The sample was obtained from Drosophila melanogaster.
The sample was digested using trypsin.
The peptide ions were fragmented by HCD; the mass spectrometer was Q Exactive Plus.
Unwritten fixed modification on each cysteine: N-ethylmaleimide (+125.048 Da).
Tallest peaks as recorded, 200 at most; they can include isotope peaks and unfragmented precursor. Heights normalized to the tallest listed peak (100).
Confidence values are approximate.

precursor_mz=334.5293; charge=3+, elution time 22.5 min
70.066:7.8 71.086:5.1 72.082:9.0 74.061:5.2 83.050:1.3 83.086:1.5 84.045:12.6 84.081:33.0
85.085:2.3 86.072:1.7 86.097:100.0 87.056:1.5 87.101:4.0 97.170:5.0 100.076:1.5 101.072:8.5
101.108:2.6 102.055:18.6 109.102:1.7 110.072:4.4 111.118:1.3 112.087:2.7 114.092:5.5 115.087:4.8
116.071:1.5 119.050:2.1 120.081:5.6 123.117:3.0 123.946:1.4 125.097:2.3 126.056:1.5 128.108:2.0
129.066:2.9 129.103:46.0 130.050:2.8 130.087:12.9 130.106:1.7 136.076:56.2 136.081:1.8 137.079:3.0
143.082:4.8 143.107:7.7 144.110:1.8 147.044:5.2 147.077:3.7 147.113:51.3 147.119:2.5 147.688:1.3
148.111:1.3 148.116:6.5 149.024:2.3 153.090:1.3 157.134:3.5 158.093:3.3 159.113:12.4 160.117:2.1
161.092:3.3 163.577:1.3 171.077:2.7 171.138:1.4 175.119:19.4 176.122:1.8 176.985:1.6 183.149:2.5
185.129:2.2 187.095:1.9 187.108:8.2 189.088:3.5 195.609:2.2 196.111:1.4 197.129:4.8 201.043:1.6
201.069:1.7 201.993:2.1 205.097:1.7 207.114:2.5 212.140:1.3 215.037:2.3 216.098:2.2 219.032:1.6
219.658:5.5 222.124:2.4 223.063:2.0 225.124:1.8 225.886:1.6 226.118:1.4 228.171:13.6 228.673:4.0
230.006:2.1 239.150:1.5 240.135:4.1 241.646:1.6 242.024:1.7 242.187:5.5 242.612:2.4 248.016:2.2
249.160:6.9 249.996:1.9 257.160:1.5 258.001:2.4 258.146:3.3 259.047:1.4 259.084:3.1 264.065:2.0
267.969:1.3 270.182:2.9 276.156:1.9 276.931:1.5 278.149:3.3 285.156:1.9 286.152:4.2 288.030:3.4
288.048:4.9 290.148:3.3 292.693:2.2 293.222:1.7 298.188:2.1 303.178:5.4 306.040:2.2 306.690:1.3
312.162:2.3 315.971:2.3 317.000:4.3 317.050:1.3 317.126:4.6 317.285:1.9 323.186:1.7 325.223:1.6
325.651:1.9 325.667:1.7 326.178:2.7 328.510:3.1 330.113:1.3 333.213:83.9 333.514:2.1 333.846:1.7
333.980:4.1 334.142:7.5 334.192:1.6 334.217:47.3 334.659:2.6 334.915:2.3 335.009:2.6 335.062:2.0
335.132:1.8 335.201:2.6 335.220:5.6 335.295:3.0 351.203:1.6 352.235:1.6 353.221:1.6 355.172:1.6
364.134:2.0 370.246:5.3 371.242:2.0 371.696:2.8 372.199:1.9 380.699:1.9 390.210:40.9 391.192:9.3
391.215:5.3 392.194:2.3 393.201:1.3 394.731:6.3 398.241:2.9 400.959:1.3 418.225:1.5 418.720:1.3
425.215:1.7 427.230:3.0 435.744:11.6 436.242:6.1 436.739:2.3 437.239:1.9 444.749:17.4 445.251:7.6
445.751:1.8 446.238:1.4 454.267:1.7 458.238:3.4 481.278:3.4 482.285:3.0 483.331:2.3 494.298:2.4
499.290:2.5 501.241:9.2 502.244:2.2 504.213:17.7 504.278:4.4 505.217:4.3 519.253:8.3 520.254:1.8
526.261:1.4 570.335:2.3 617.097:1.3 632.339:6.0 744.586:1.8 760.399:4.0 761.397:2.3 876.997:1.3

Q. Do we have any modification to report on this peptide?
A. No.

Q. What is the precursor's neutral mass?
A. It comes to 1000.566 Da, via (m/z − 1.00728) × 3.

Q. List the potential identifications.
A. LKQLESQR [99%]

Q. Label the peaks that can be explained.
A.
84.045 → imm(E-H2O)
84.081 → imm(K-NH3)
85.085 → imm(K-NH3) M+1
86.097 → imm(L/I)
87.101 → imm(L/I) M+1
101.072 → imm(Q)
101.108 → imm(K)
102.055 → imm(E)
112.087 → imm(R-NH3)
158.093 → y1-NH3
175.119 → y1
176.122 → y1 M+1
187.095 → y3-NH3^2+
195.609 → y3^2+
242.187 → b2
286.152 → y2-NH3
303.178 → y2
306.690 → b5^2+
352.235 → b3-H2O
353.221 → b3-NH3
370.246 → b3
371.696 → y6-H2O^2+
372.199 → y3-H2O
380.699 → y6^2+
390.210 → y3
391.215 → y3 M+1
435.744 → y7-H2O^2+
436.242 → y7-H2O^2+ M+1
436.739 → y7-H2O^2+ M+2
437.239 → y7-H2O^2+ M+3
444.749 → y7^2+
445.251 → y7^2+ M+1
445.751 → y7^2+ M+2
483.331 → b4
499.290 → int KQLE
501.241 → y4-H2O
502.244 → y4-H2O M+1
519.253 → y4
520.254 → y4 M+1
632.339 → y5
760.399 → y6
761.397 → y6 M+1

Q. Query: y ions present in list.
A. y1, y2, y3, y4, y5, y6 and y7.